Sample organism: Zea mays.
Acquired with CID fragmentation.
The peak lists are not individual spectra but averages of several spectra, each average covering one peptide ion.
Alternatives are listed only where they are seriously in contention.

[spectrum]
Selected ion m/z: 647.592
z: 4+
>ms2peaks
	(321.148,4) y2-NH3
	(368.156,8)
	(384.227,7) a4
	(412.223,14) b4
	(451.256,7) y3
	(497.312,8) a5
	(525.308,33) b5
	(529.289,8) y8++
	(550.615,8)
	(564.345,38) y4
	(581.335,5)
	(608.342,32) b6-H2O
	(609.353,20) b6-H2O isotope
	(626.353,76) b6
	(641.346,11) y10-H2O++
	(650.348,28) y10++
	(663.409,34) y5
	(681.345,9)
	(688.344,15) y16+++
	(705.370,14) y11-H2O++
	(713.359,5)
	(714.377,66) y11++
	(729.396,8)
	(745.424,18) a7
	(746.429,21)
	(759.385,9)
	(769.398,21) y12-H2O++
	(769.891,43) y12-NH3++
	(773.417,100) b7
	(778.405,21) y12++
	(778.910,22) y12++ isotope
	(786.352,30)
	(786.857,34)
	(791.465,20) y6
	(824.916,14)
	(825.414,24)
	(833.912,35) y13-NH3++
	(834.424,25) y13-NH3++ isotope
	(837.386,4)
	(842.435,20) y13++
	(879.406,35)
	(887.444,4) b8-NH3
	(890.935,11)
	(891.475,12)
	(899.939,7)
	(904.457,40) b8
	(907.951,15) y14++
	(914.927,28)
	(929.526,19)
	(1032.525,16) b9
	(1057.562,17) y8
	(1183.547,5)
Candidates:
1. RPSALTFMQQQELEHQVLIYR (confident)
Mods: none; Order not fixed by the main ion series: R1-A4, E12-L13, E14-H15, I19-R21